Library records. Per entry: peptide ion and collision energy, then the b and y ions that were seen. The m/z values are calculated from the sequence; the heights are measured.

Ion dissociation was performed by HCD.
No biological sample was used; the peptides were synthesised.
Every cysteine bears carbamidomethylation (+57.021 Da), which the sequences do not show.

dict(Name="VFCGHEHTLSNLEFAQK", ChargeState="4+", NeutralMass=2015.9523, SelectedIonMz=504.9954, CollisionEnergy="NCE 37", MZ=np.array([147.11, 247.14, 247.14, 275.17, 346.21, 407.17, 434.18, 464.20, 484.71, 493.28, 541.25, 584.76, 601.26, 622.32, 641.79, 698.33, 730.30, 735.40, 867.36, 936.48, 968.40, 1081.49, 1282.56]), h=np.array([41, 32, 32, 29, 52, 8, 18, 2, 42, 100, 13, 16, 7, 38, 21, 4, 8, 5, 11, 4, 8, 4, 4]), annotation=["y1", "y4^2", "b2", "y2", "y3", "b3", "b7^2", "b4", "b8^2", "y4", "b9^2", "b10^2", "b5", "y5", "b11^2", "b12^2", "b6", "y6", "b7", "y8", "b8", "b9", "b11"])

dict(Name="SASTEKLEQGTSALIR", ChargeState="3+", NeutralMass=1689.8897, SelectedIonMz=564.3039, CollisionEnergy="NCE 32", MZ=np.array([159.08, 175.12, 246.11, 280.18, 288.20, 330.71, 347.16, 359.19, 401.29, 423.71, 472.32, 476.20, 487.74, 516.25, 559.36, 566.78, 604.29, 608.36, 660.40, 672.88, 717.43, 723.40, 758.90, 766.92, 802.44, 845.48, 974.53, 1031.50, 1087.61, 1132.55, 1215.71, 1344.75]), h=np.array([85, 17, 11, 2, 11, 3, 1, 3, 20, 1, 26, 2, 1, 1, 54, 1, 2, 28, 21, 18, 71, 23, 12, 100, 6, 32, 36, 2, 28, 1, 3, 1]), annotation=["b2", "y1", "b3", "y5^2", "y2", "y6^2", "b4", "b7^2", "y3", "b8^2", "y4", "b5", "b9^2", "b10^2", "y5", "b11^2", "b6", "y11^2", "y6", "y12^2", "y7", "y13^2", "b15^2", "y14^2", "y15^2", "y8", "y9", "b10", "y10", "b11", "y11", "y12"])

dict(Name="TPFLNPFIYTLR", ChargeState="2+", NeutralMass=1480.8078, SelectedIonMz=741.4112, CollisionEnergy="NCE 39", MZ=np.array([175.12, 199.11, 288.20, 346.18, 389.25, 459.26, 552.31, 573.30, 642.36, 665.40, 812.47, 909.52, 1023.56, 1136.65, 1283.71]), h=np.array([100, 46, 21, 61, 10, 8, 20, 4, 4, 13, 9, 91, 36, 22, 14]), annotation=["y1", "b2", "y2", "b3", "y3", "b4", "y4", "b5", "y10^2", "y5", "y6", "y7", "y8", "y9", "y10"])